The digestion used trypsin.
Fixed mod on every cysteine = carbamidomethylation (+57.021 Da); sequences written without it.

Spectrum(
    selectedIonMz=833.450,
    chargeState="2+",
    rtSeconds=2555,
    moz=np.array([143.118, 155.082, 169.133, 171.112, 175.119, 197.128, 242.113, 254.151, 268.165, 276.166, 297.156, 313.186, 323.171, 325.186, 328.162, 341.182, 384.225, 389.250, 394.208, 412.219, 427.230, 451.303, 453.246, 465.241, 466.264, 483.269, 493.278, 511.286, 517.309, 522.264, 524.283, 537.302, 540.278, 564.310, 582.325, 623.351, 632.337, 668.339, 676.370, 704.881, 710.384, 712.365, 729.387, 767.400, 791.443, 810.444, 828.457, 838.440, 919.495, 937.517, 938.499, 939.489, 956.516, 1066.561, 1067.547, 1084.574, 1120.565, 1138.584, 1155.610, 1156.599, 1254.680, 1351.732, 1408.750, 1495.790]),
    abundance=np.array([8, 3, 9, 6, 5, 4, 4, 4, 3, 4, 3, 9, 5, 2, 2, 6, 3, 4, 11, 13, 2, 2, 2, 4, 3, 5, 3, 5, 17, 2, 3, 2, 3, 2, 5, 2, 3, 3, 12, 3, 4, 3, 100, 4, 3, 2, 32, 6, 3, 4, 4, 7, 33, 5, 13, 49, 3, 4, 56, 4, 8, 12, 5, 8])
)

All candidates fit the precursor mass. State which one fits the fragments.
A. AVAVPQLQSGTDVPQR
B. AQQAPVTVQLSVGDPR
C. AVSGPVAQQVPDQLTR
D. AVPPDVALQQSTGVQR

C, which is AVSGPVAQQVPDQLTR.

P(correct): 0.99
Fragment assignments: 143.118 is a2 | 155.082 is internal GP | 169.133 is internal PV-CO | 171.112 is b2 | 175.119 is y1 | 197.128 is internal PV | 242.113 is internal SGP | 254.151 is internal GPV | 268.165 is internal PVA | 276.166 is y2 | 297.156 is b4-H2O | 325.186 is internal QVP | 328.162 is internal AQQ | 341.182 is internal VSGP | 384.225 is a5 | 389.250 is y3 | 394.208 is b5-H2O | 412.219 is b5 | 427.230 is internal VAQQ | 453.246 is internal QQVP | 493.278 is b6-H2O | 511.286 is b6 | 517.309 is y4 | 524.283 is internal PVAQQ | 564.310 is b7-H2O | 582.325 is b7 | 623.351 is internal PVAQQV | 632.337 is y5 | 676.370 is y12++ | 704.881 is y13++ | 710.384 is b8 | 712.365 is y6-NH3 | 729.387 is y6 | 810.444 is y7-H2O | 828.457 is y7 | 838.440 is b9 | 919.495 is b10-H2O | 937.517 is b10 | 938.499 is y8-H2O | 939.489 is y8-NH3 | 956.516 is y8 | 1066.561 is y9-H2O | 1067.547 is y9-NH3 | 1084.574 is y9 | 1138.584 is y10-NH3 | 1155.610 is y10 | 1254.680 is y11 | 1351.732 is y12 | 1408.750 is y13 | 1495.790 is y14